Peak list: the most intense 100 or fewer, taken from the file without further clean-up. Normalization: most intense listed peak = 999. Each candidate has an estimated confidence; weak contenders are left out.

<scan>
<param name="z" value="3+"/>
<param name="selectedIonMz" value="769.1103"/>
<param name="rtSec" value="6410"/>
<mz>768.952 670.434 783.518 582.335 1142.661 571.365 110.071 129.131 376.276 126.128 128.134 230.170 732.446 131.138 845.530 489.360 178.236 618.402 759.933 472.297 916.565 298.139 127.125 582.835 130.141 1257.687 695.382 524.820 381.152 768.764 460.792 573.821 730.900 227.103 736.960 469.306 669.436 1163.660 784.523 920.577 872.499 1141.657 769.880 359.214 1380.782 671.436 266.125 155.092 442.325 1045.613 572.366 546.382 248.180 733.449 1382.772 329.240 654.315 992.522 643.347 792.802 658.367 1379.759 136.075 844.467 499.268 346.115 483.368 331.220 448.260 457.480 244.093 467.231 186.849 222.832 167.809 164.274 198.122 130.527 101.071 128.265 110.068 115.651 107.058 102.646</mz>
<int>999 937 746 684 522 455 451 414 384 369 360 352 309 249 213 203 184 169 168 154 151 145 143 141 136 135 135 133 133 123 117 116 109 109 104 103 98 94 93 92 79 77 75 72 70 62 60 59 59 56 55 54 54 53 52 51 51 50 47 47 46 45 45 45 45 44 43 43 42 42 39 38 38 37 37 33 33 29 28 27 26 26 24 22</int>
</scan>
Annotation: 101.07 Q immonium, 110.07 H immonium, 126.13 reporter ion, 127.13 reporter ion, 128.13 reporter ion, 129.13 reporter ion, 130.14 reporter ion, 131.14 reporter ion, 227.10 internal-PE, 230.17 intact tag, 244.09 internal-QD, 266.13 internal-HQ, 298.14 internal-PEA, 331.22 a1, 359.21 b1, 376.28 y1, 381.15 internal-HQD, 460.79 b6²⁺, 472.30 b2, 489.36 y2, 524.82 b7²⁺, 571.37 b3, 572.37 b3 iso1, 573.82 b8-NH3²⁺, 582.34 b8²⁺, 582.84 b8²⁺ iso1, 618.40 y3, 670.43 b4, 671.44 b4 iso1, 695.38 b10²⁺, 730.90 b11²⁺, 732.45 y4, 733.45 y4 iso1, 783.52 b5, 784.52 b5 iso1, 844.47 b13²⁺, 845.53 y5, 916.57 y6, 920.58 b6, 1045.61 y7, 1142.66 y8, 1163.66 b8, 1257.69 y9
Assignment: [+229.1629]-EIVVIHQDPEALNEIK[+229.1629]
Match confidence: almost certain, 99%
Close rivals: -
Modifications: a TMT 6/10/11-plex tag on the N-terminus and a TMT 6/10/11-plex tag on K16; Calculated mass: 2304.3095 Da; Precursor mass error: -0.2 ppm; Bonds covered: 15 of 15; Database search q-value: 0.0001; Source protein: isoleucine--tRNA ligase (IARS1, A0ABI7X2A0); Precursor neutral mass: 2304.309 Da

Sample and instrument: The sample was sourced from Felis catus. Experimental condition: material: kidney medulla. Protease for the digest: trypsin. Data acquired on Orbitrap Fusion Lumos.